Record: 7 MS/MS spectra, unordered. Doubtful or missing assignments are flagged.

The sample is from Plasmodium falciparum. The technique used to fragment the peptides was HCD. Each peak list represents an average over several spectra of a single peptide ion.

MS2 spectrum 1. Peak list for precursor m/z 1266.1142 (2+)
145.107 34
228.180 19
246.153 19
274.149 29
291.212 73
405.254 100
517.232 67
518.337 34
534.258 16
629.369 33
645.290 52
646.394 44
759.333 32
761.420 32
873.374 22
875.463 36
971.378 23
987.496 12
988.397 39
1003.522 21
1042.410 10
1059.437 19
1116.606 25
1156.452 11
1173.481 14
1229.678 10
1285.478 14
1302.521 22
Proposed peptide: (itraq4)-ENEQNNDANEILQNDQINK(itraq4)
Match confidence: 0.99
Marked peaks: 145.11 = cleaved tag; 246.15 = a(1); 274.15 = b(1); 291.21 = y(1); 405.25 = y(2); 517.23 = b(3); 518.34 = y(3); 629.37 = y(4)-NH3; 645.29 = b(4); 646.39 = y(4); 759.33 = b(5); 761.42 = y(5); 873.37 = b(6); 875.46 = y(6); 971.38 = b(7)-NH3; 988.40 = b(7); 1003.52 = y(7); 1042.41 = b(8)-NH3; 1059.44 = b(8); 1116.61 = y(8); 1156.45 = b(9)-NH3; 1173.48 = b(9); 1229.68 = y(9); 1302.52 = b(10)

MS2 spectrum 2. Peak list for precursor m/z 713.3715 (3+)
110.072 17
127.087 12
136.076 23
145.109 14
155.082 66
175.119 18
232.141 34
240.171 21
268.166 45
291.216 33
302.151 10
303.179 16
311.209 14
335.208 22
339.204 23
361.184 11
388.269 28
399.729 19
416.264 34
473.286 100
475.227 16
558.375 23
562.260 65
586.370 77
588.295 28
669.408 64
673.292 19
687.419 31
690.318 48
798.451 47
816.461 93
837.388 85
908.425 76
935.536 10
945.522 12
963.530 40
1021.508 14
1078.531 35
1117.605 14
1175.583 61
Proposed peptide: (itraq4)-ASLGLTEFPGLAFQSNEGR
Match confidence: 0.99
Marked peaks: 127.09 = int. PG-CO; 145.11 = cleaved tag; 155.08 = int. PG; 175.12 = y(1); 232.14 = y(2); 268.17 = int. PGL; 302.15 = int. FPG; 303.18 = b(2); 339.20 = int. PGLA; 361.18 = y(3); 388.27 = a(3); 416.26 = b(3); 473.29 = b(4); 475.23 = y(4); 558.38 = a(5); 562.26 = y(5); 586.37 = b(5); 588.30 = y(11)^2; 669.41 = b(6)-H2O; 673.29 = y(6)-NH3; 687.42 = b(6); 690.32 = y(6); 798.45 = b(7)-H2O; 816.46 = b(7); 837.39 = y(7); 908.43 = y(8); 935.54 = a(8); 945.52 = b(8)-H2O; 963.53 = b(8); 1021.51 = y(9); 1078.53 = y(10); 1117.61 = b(10); 1175.58 = y(11)

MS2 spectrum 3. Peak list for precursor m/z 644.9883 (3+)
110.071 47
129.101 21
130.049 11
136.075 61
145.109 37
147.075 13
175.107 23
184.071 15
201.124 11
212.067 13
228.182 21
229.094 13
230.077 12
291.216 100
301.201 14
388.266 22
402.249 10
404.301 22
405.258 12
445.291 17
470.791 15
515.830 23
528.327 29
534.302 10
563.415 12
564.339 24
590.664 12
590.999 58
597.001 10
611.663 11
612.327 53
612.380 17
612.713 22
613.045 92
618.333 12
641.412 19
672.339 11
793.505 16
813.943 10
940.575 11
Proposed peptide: (itraq4)-GM(ox)S(ph)LNSYFTEK(itraq4)K(itraq4)
Match confidence: 0.50
Alternative assignments: (itraq4)-GM(ox)SLNS(ph)YFTEK(itraq4)K(itraq4) 0.30; (itraq4)-GM(ox)SLNSY(ph)FTEK(itraq4)K(itraq4) 0.10
Same sequence; the site is what is uncertain.
Marked peaks (best match): 136.08 = Imm-Y; 145.11 = cleaved tag; 291.22 = y(1); 470.79 = y(5)^2; 563.42 = y(2); 612.33 = precursor-H3PO4^3; 793.51 = y(4); 940.58 = y(5)

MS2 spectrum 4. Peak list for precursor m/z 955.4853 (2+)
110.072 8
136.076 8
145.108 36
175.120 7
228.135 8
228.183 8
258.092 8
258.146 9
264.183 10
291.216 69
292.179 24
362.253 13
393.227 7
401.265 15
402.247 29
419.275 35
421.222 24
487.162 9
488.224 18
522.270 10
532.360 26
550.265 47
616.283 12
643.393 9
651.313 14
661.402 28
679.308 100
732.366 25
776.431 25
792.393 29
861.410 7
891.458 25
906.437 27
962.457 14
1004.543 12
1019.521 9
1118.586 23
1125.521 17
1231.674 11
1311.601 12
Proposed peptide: (itraq4)-FEEEINIDDEIQK(itraq4)
Match confidence: 0.99
Marked peaks: 145.11 = cleaved tag; 228.14 = int. IN; 264.18 = a(1); 291.22 = y(1); 292.18 = b(1); 393.23 = a(2); 401.27 = y(2)-H2O; 402.25 = y(2)-NH3; 419.28 = y(2); 421.22 = b(2); 522.27 = a(3); 532.36 = y(3); 550.27 = b(3); 643.39 = y(4)-H2O; 651.31 = a(4); 661.40 = y(4); 679.31 = b(4); 776.43 = y(5); 792.39 = b(5); 891.46 = y(6); 906.44 = b(6); 1004.54 = y(7); 1019.52 = b(7); 1118.59 = y(8); 1231.67 = y(9)

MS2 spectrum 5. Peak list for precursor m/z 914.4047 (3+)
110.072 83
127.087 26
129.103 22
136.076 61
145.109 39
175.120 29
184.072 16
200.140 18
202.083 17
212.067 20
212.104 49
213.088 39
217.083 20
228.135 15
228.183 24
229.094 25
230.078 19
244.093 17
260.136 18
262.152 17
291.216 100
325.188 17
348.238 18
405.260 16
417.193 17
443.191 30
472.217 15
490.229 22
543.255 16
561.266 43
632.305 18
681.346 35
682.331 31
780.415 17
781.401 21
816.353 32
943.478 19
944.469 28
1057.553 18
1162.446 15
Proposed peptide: (itraq4)-DETAAS(ph)DC(cam)ADTPNILYVGPHQSR
Match confidence: 0.90
Alternative assignments: (itraq4)-DETAASDC(cam)ADT(ph)PNILYVGPHQSR 0.05
Same sequence; the site is what is uncertain.
Marked peaks (best match): 110.07 = Imm-H; 136.08 = Imm-Y; 145.11 = cleaved tag; 175.12 = y(1); 200.14 = int. NI-CO; 212.10 = int. PN; 217.08 = int. DT; 228.14 = int. NI; 260.14 = b(1); 262.15 = y(2); 325.19 = int. PNI; 472.22 = b(3)-H2O; 490.23 = b(3); 543.26 = b(4)-H2O; 561.27 = b(4); 632.31 = b(5); 681.35 = y(6); 780.42 = y(7); 816.35 = b(7)-H3PO4; 943.48 = y(8); 1162.45 = b(10)-H3PO4

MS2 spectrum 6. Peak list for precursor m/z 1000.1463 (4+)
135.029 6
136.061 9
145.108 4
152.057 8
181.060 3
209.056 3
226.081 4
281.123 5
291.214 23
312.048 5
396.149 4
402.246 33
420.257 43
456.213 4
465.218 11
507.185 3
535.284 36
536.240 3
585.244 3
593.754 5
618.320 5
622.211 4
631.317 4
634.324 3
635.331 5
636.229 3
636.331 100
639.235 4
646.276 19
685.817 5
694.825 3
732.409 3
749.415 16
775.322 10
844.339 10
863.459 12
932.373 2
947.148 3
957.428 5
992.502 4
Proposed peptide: (itraq4)-ENEEES(ph)LNDQNENK(itraq4)DEET(ph)S(ph)QDENITDEK(itraq4)
Match confidence: 0.90
Marked peaks: 145.11 = cleaved tag; 291.21 = y(1); 402.25 = y(2)-H2O; 420.26 = y(2); 535.28 = y(3); 618.32 = y(4)-H2O; 631.32 = int. ENK(itraq4)D; 636.33 = y(4); 646.28 = b(4); 749.42 = y(5); 775.32 = b(5); 844.34 = b(6)-H3PO4; 863.46 = y(6); 957.43 = b(7)-H3PO4; 992.50 = y(7)

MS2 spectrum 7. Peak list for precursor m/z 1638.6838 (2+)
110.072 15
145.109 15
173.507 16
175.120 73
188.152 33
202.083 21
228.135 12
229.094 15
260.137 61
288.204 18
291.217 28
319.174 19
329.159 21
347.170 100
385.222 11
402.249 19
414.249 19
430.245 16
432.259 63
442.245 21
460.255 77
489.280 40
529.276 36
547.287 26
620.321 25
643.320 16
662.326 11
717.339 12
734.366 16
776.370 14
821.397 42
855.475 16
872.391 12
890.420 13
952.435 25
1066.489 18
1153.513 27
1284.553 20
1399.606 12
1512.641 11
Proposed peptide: (itraq4)-DSISNNNSNNSNNNMNNMSNMSNMSNIR
Match confidence: 0.99
Marked peaks: 145.11 = cleaved tag; 175.12 = y(1); 202.08 = int. SN; 228.14 = int. NI; 229.09 = int. NN; 260.14 = b(1); 288.20 = y(2); 319.17 = a(2); 329.16 = b(2)-H2O; 347.17 = b(2); 385.22 = y(3)-NH3; 402.25 = y(3); 432.26 = a(3); 442.25 = b(3)-H2O; 460.26 = b(3); 489.28 = y(4); 529.28 = b(4)-H2O; 547.29 = b(4); 620.32 = y(5); 643.32 = b(5)-H2O; 717.34 = y(6)-NH3; 734.37 = y(6); 821.40 = y(7); 872.39 = b(7)-NH3; 952.44 = y(8); 1066.49 = y(9); 1153.51 = y(10); 1284.55 = y(11); 1512.64 = y(13)